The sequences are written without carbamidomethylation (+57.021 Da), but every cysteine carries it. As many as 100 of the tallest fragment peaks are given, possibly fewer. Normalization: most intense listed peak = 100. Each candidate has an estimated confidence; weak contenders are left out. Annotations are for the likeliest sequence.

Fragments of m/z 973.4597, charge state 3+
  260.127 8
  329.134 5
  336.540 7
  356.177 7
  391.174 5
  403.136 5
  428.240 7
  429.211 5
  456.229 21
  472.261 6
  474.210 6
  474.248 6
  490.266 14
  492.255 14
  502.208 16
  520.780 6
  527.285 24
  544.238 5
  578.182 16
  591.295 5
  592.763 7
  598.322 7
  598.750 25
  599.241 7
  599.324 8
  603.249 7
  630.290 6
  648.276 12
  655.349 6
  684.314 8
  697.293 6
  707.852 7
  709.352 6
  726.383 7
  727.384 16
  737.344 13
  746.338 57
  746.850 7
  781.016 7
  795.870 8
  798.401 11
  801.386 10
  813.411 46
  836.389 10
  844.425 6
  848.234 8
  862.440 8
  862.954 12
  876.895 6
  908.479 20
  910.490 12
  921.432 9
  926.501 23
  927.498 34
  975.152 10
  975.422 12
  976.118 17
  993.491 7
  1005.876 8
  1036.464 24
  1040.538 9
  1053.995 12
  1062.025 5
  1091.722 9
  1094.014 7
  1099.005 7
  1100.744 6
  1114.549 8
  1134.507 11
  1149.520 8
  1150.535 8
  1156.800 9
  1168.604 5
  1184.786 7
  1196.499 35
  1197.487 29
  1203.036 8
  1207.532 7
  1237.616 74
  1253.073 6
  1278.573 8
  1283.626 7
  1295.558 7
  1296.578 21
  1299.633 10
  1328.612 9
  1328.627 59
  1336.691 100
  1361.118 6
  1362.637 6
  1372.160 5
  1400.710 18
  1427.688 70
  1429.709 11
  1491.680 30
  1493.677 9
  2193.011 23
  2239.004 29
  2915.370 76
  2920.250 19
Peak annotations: 490.27 = y(4) | 921.43 = y(8) | 1036.46 = y(9) +D | 1196.50 = y(10) +C | 598.75 = y(10)++ | 1295.56 = y(11) +V | 648.28 = y(11)++ | 1491.68 = y(13) +PV | 746.34 = y(13)++ | 795.87 = y(14)++ +V | 2193.01 = y(20) | 527.29 = b(5) | 598.32 = b(6) +A | 726.38 = b(7) +Q | 813.41 = b(8) +S | 926.50 = b(9) +L | 1040.54 = b(11) +GG | 1168.60 = b(12) +Q | 1328.63 = b(13) +C | 1427.69 = b(14) +V | 472.26 = y(4)-H2O | 737.34 = y(13)-H2O++ | 709.35 = b(7)-NH3 | 908.48 = b(9)-H2O | 456.23 = int CVPV
Matches: {"VVAQEAQSLGGQCVPVVCDSSQESEVR": "confident, 99%"}
Mods: only the fixed ones | Elemental formula: C118H196N36O46S2 | Calculated monoisotopic mass: 2917.3546 Da | Precursor mass error: +0.9 ppm | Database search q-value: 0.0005 | Observed mass: 2917.357 Da

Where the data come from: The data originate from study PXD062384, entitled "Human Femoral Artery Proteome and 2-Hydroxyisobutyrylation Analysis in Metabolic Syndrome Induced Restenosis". Sample origin: Homo sapiens. The enzyme used for digestion was trypsin. Acquisition instrument: timsTOF Pro. Processing: isotope clusters collapsed and converted to charge 1; other peaks left as measured.